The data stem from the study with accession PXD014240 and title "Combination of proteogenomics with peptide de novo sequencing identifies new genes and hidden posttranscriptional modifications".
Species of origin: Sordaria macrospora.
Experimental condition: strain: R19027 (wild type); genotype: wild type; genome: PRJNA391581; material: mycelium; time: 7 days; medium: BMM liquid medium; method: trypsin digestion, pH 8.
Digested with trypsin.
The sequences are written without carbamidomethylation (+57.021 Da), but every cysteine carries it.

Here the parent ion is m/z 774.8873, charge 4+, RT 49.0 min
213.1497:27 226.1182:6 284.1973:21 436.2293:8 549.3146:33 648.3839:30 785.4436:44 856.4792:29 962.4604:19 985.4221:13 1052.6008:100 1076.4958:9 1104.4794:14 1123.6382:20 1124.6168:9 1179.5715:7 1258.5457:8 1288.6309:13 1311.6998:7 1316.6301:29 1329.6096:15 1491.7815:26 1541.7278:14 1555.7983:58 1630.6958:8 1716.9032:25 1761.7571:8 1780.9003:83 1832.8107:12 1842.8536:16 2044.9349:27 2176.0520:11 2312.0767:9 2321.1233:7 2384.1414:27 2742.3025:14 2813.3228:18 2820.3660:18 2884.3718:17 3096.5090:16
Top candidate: VLAADATAHANSGHPGAPM[+15.9949]GMAPVAHVLFNR (prob. 90%) / VLAADATAHANSGHPGAPMGM[+15.9949]APVAHVLFNR (prob. 5%)
These differ only in where the modification sits.
Monoisotopic mass: 3095.5182 Da | Precursor mass error: +0.6 ppm | Cleavages seen: 17 of 30 | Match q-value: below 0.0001 | Protein match: Transketolase (SMACR_04018, A0A8S8ZPE7) | Organism: Sordaria macrospora | Residues whose order the peaks leave open: V1-L2, D5-A8, H9-A10, N11-G13, P15-A17, P18-M19, P23-V24, F29-R31
Fragment assignments, taking the likeliest candidate: 436.2293 (y3) | 549.3146 (y4) | 648.3839 (y5) | 785.4436 (y6) | 856.4792 (y7) | 1052.6008 (y9) | 1123.6382 (y10) | 1311.6998 (y12) | 1555.7983 (y14) | 1780.9003 (y17) | 2176.0520 (y21) | 2384.1414 (y23) | 2742.3025 (y27) | 2813.3228 (y28) | 2884.3718 (y29) | 284.1973 (b3) | 1179.5715 (b13) | 1316.6301 (b14) | 1842.8536 (b20) | 2044.9349 (b22) | 2312.0767 (b25) | 1491.7815 (y14-CH4SO) | 1716.9032 (y17-CH4SO) | 2820.3660 (y29-CH4SO) | 3096.5090 (p) | 226.1182 (int(PGA))